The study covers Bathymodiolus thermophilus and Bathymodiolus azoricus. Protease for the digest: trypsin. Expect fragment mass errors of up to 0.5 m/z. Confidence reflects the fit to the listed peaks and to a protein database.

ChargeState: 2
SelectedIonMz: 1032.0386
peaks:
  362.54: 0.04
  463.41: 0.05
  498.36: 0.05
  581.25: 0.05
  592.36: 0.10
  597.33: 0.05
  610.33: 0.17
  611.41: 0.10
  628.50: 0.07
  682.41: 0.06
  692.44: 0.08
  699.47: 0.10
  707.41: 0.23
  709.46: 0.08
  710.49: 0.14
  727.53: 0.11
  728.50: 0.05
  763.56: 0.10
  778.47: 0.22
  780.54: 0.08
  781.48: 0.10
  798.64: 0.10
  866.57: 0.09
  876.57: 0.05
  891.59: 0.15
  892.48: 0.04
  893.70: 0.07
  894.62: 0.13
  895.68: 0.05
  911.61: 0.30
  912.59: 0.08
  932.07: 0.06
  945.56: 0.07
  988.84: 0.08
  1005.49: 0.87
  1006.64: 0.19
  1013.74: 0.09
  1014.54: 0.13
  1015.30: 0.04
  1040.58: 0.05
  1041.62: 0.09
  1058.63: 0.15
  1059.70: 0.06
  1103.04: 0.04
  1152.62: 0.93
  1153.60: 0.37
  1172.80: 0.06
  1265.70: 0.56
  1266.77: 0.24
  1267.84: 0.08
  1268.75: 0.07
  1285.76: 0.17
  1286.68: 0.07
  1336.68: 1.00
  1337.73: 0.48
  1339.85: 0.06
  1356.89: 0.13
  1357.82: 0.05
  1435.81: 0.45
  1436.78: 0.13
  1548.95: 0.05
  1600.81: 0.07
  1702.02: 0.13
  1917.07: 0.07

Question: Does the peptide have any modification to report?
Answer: No modifications to list.

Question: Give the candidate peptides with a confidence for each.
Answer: EALSNLVALFNLADETTNK, probability 99%

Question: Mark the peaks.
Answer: [(463.41, "y4"), (498.36, "b5-NH3"), (592.36, "y5"), (610.33, "b6-H2O"), (628.50, "b6"), (699.47, "a7"), (707.41, "y6"), (709.46, "b7-H2O"), (710.49, "b7-NH3"), (727.53, "b7"), (728.50, "b7 isotope"), (778.47, "y7"), (780.54, "b8-H2O"), (781.48, "b8-NH3"), (798.64, "b8"), (866.57, "y16-H2O++"), (891.59, "y8"), (892.48, "y8 isotope"), (893.70, "b9-H2O"), (894.62, "b9-NH3"), (895.68, "b9-NH3 isotope"), (911.61, "b9"), (912.59, "b9 isotope"), (932.07, "y17++"), (1005.49, "y9"), (1006.64, "y9 isotope"), (1040.58, "b10-H2O"), (1041.62, "b10-NH3"), (1058.63, "b10"), (1059.70, "b10 isotope"), (1152.62, "y10"), (1153.60, "y10 isotope"), (1172.80, "b11"), (1265.70, "y11"), (1266.77, "y11 isotope"), (1285.76, "b12"), (1286.68, "b12 isotope"), (1336.68, "y12"), (1337.73, "y12 isotope"), (1339.85, "b13-NH3"), (1356.89, "b13"), (1357.82, "b13 isotope"), (1435.81, "y13"), (1436.78, "y13 isotope"), (1548.95, "y14"), (1600.81, "b15"), (1702.02, "b16")]